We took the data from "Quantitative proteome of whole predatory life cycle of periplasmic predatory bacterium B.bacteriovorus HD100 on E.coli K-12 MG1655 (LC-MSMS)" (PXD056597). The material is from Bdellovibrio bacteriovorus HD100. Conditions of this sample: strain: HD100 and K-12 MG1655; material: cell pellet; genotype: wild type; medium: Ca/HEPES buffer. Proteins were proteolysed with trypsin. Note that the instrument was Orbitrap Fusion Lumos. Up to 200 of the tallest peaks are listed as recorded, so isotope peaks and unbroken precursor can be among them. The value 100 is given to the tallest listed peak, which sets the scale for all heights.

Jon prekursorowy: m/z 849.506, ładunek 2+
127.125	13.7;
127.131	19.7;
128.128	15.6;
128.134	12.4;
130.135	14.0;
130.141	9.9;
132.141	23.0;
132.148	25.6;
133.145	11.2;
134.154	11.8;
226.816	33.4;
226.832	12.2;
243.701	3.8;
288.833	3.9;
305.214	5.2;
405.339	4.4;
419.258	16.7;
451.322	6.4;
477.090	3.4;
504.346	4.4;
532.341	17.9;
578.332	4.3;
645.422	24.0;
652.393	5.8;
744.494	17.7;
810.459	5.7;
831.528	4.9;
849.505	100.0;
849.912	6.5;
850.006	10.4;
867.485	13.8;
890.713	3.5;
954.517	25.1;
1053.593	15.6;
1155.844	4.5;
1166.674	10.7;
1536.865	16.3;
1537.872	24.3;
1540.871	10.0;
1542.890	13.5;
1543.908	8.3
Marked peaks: 451.322 [y1], 652.393 [y4], 810.459 [y6], 867.485 [y7], 954.517 [y8], 1053.593 [y9], 1166.674 [y10], 419.258 [b1], 532.341 [b2], 645.422 [b3], 744.494 [b4], 831.528 [b5], 504.346 [a2], 849.505 [precursor^2+], 305.214 [whole tag], 127.125 [tag reporter], 127.131 [tag reporter], 128.128 [tag reporter], 128.134 [tag reporter], 130.135 [tag reporter], 130.141 [tag reporter], 132.141 [tag reporter], 132.148 [tag reporter], 133.145 [tag reporter], 134.154 [tag reporter], 850.006 [precursor^2+ isotope]
Candidate: [+304.2071]-NIIVSGGTGSGK[+304.2071]
Posterior probability: 99%
Modified residues: a TMTpro tag on the N-terminus and a TMTpro tag on K12
Cleavages seen: 8 of 11
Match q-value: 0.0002
Stretches of unproven order: G7-T8, G9-G11